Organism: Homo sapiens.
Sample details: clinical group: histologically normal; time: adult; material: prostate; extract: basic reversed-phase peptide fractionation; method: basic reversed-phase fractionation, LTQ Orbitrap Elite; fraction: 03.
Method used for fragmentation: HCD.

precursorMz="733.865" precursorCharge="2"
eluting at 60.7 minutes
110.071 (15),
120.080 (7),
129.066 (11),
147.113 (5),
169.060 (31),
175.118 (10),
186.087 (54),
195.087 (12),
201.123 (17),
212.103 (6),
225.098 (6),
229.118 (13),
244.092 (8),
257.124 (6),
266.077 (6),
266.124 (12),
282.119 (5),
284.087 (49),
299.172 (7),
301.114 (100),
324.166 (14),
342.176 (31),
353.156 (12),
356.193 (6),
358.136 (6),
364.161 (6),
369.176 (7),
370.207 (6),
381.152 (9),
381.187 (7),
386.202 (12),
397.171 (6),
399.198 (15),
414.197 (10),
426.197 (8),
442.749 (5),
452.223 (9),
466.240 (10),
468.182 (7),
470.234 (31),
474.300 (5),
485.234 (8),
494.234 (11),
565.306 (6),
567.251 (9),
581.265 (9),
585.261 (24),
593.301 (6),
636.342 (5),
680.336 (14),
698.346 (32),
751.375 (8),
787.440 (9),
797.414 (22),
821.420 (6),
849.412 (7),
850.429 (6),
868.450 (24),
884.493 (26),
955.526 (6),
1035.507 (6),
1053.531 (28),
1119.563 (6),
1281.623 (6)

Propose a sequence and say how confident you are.
GQDLGQAVLDAGHSV (0.99)

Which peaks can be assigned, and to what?
y3 = 342.176, y4 = 399.198, y5 = 470.234, y6 = 585.261, y7 = 698.346, y8 = 797.414, y9 = 868.450, y11 = 1053.531, b2 = 186.087, b3 = 301.114, b4 = 414.197, y3-H2O = 324.166, y4-H2O = 381.187, y5-H2O = 452.223, y6-H2O = 567.251, y7-H2O = 680.336, b2-NH3 = 169.060, b3-NH3 = 284.087, b4-NH3 = 397.171, b6-H2O = 581.265, b8-H2O = 751.375, a4 = 386.202, int AG = 129.066, int GH = 195.087, int DL-CO = 201.123, int HS = 225.098, int DL = 229.118, int QD = 244.092, int GQA = 257.124, int AGH = 266.124, int GHS = 282.119, int LGQ = 299.172, int AGHS = 353.156, int GQAV = 356.193, int LGQA = 370.207, int DAGH = 381.152, H immonium = 110.071

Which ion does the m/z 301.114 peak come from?
The ion b3 gives the peak at m/z 301.114; it corresponds to the first 3 residues (GQD), charge 1+.

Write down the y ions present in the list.
y3, y4, y5, y6, y7, y8, y9 and y11.

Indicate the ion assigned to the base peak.
The peak at m/z 301.114 is assigned to b3, which represents the first 3 residues (GQD), charge 1+.